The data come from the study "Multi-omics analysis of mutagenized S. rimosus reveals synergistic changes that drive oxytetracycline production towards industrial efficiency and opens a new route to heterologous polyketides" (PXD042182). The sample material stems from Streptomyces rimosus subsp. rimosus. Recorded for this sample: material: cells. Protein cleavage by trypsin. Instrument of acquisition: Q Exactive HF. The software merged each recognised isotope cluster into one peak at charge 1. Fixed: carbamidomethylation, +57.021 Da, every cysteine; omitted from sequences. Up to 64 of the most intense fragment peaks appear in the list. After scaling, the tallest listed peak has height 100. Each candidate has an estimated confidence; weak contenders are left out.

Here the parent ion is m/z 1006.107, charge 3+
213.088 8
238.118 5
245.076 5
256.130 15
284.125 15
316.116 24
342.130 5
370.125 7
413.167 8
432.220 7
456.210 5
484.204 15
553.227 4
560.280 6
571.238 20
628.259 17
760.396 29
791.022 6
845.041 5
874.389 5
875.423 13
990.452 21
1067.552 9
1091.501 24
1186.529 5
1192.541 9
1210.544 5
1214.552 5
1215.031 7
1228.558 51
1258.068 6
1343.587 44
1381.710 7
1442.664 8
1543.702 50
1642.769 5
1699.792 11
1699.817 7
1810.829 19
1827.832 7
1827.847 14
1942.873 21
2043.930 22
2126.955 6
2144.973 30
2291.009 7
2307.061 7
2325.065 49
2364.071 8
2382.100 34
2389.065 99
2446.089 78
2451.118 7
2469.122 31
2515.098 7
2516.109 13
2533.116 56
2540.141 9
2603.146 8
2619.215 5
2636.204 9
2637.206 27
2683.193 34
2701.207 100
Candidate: AEDPASGPM[Oxidation]TTDQGVTVDHTDDSLQAGER
Probability correct: 0.98
Modifications: oxidation on M9; Explained intensity: 90%; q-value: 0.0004; Protein match: Catalase (katE, A0ABY3ZCM1); Residues the ladder does not order: A1-D3, P8-M9, S23-L24, A26-R29
Annotated peaks: 213.088 = internal-DP | 238.118 = internal-PAS-H2O | 245.076 = internal-ED | 256.130 = internal-PAS | 284.125 = internal-DPA | 316.116 = b3 | 342.130 = internal-EDP | 413.167 = b4 | 432.220 = y4 | 456.210 = a5 | 484.204 = b5 | 553.227 = b6-H2O | 560.280 = y5 | 571.238 = b6 | 628.259 = b7 | 760.396 = y7 | 875.423 = y8 | 990.452 = y9 | 1091.501 = y10 | 1186.529 = y22-NH3++ | 1210.544 = y11-H2O | 1215.031 = y23-NH3++ | 1228.558 = y11 | 1343.587 = y12 | 1442.664 = y13 | 1543.702 = y14 | 1642.769 = y15 | 1699.792 = y16 | 1810.829 = y17-NH3 | 1827.847 = y17 | 1942.873 = y18 | 2043.930 = y19 | 2126.955 = y20-H2O | 2144.973 = y20 | 2325.065 = y22-CH4SO | 2382.100 = y23-CH4SO | 2389.065 = y22 | 2446.089 = y23 | 2469.122 = y24-CH4SO | 2515.098 = y24-H2O | 2516.109 = y24-NH3 | 2533.116 = y24 | 2540.141 = y25-CH4SO | 2637.206 = y26-CH4SO | 2683.193 = y26-H2O | 2701.207 = y26